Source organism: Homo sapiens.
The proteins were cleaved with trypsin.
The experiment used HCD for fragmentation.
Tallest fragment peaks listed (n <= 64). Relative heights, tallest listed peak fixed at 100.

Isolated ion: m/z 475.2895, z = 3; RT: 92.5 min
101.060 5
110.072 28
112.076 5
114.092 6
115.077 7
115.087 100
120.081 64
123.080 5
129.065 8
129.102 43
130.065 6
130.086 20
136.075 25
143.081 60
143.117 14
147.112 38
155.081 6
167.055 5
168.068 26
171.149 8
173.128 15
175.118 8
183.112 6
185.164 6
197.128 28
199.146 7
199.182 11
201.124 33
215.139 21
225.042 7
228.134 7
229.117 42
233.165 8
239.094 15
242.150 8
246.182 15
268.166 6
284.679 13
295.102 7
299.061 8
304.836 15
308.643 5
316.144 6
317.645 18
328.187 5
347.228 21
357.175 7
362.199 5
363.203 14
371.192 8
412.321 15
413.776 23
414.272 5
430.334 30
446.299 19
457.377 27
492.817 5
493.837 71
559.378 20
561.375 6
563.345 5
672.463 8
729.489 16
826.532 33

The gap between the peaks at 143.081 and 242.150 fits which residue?
The separation is 99.069, consistent with valine (V) at residue mass 99.068.

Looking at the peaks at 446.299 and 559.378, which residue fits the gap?
That is a gap of 113.079, so it matches leucine or isoleucine (L/I) (residue mass 113.084).

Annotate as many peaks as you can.
147.112 is y1, 246.182 is y2, 347.228 is y3, 446.299 is y4, 559.378 is y5, 672.463 is y6, 729.489 is y7, 826.532 is y8, 413.776 is y8^2+, 143.081 is b1, 242.150 is b2, 371.192 is b3, 129.102 is y1-18, 130.086 is y1-17, 215.139 is y4-17^2+, 115.087 is a1, 268.166 is internal PGL, 357.175 is internal EIN

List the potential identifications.
(+43.01)-VVEINPGLLVTVK
Confidence: 99%